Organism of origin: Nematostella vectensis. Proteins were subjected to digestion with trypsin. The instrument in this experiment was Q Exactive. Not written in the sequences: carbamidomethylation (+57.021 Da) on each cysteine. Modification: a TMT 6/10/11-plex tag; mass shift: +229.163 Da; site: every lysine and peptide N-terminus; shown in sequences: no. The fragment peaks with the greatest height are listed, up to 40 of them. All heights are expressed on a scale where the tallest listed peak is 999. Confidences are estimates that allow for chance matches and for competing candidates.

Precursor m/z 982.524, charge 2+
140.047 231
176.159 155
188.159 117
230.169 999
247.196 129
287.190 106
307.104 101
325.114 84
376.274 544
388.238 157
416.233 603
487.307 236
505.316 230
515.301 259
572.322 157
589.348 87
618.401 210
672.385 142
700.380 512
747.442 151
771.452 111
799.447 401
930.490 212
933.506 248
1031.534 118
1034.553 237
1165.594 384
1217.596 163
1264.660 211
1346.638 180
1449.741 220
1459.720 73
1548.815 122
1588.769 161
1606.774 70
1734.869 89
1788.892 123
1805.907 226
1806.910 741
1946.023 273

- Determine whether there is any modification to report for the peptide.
  No reportable modification.

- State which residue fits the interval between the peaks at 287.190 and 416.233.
  For a gap of 129.043, the match is glutamate (E), with residue mass 129.043.

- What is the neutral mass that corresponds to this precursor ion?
  By the relation M = (m/z − 1.00728) × 2, M is 1963.033 Da.

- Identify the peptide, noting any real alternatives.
  GEVGQVMTGEELEK
Match confidence: 0.99

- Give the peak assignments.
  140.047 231 unassigned
176.159 155 unassigned
188.159 117 unassigned
230.169 999 tag ion
247.196 129 unassigned
287.190 106 b(1)
307.104 101 unassigned
325.114 84 unassigned
376.274 544 y(1)
388.238 157 a(2)
416.233 603 b(2)
487.307 236 a(3)
505.316 230 y(2)
515.301 259 b(3)
572.322 157 b(4)
589.348 87 unassigned
618.401 210 y(3)
672.385 142 a(5)
700.380 512 b(5)
747.442 151 y(4)
771.452 111 a(6)
799.447 401 b(6)
930.490 212 b(7)
933.506 248 y(6)
1031.534 118 b(8)
1034.553 237 y(7)
1165.594 384 y(8)
1217.596 163 b(10)
1264.660 211 y(9)
1346.638 180 b(11)
1449.741 220 y(11)
1459.720 73 b(12)
1548.815 122 y(12)
1588.769 161 b(13)
1606.774 70 unassigned
1734.869 89 unassigned
1788.892 123 unassigned
1805.907 226 unassigned
1806.910 741 unassigned
1946.023 273 unassigned

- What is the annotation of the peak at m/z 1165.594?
  You are looking at y(8) at m/z 1165.594, which corresponds to the last 8 residues (MTGEELEK), charge 1+.